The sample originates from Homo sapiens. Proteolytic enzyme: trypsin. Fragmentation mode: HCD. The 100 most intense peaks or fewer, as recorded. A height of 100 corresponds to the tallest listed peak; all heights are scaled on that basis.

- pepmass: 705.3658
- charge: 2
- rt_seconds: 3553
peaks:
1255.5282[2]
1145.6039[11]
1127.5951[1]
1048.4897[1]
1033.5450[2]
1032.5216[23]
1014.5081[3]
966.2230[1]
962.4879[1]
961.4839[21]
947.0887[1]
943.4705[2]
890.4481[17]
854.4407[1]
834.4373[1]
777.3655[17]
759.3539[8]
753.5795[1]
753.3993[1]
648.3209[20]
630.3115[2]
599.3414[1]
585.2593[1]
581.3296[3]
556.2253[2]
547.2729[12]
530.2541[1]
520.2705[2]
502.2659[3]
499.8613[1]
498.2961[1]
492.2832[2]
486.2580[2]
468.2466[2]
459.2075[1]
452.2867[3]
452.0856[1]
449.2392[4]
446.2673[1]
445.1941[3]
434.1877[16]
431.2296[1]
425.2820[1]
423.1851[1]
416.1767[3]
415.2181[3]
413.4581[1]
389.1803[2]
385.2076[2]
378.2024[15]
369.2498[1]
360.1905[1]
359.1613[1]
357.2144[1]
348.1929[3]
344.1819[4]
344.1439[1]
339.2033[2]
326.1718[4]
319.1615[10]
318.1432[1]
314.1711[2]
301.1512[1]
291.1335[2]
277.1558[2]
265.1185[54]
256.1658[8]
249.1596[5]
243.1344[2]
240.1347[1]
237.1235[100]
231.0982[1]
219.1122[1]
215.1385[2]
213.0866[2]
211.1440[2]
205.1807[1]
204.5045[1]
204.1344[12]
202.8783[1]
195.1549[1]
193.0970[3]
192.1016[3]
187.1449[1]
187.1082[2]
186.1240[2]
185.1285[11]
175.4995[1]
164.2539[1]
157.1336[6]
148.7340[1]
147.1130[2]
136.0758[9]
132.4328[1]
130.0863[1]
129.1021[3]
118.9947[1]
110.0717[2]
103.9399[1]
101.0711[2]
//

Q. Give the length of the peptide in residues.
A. It has 13 residues.

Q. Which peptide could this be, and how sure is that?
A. TYLAALETLDN(deam)GK
Certainty: very high

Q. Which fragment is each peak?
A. y1-H2O at 129.1021 | y1-NH3 at 130.0863 | imm Y at 136.0758 | y1 at 147.1130 | internal LA-CO at 157.1336 | internal LA at 185.1285 | y2-H2O at 186.1240 | y2-NH3 at 187.1082 | internal TL-CO at 187.1449 | y2 at 204.1344 | internal ET-H2O at 213.0866 | internal TL at 215.1385 | internal ET at 231.0982 | a2 at 237.1235 | internal LE at 243.1344 | internal YL-CO at 249.1596 | internal LAA at 256.1658 | b2 at 265.1185 | internal YL at 277.1558 | y3-H2O at 301.1512 | internal ALE at 314.1711 | y3 at 319.1615 | internal LET-H2O at 326.1718 | internal LDN(deam) at 344.1439 | internal LET at 344.1819 | internal YLA at 348.1929 | b3-H2O at 360.1905 | internal LAAL at 369.2498 | b3 at 378.2024 | internal AALE at 385.2076 | internal ALET at 415.2181 | y4-H2O at 416.1767 | b4-H2O at 431.2296 | y4 at 434.1877 | internal TLDN(deam) at 445.1941 | b4 at 449.2392 | internal ETLD at 459.2075 | b5-H2O at 502.2659 | y5 at 547.2729 | y6-H2O at 630.3115 | y6 at 648.3209 | y7-H2O at 759.3539 | y7 at 777.3655 | y8 at 890.4481 | y9-H2O at 943.4705 | y9 at 961.4839 | y9 isotope at 962.4879 | y10-H2O at 1014.5081 | y10 at 1032.5216 | y11-H2O at 1127.5951 | y11 at 1145.6039

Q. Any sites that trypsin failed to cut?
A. Zero.

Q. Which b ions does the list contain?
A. b2, b3 and b4.

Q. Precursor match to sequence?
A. Error in ppm: +6.0 (calculated m/z 705.3616).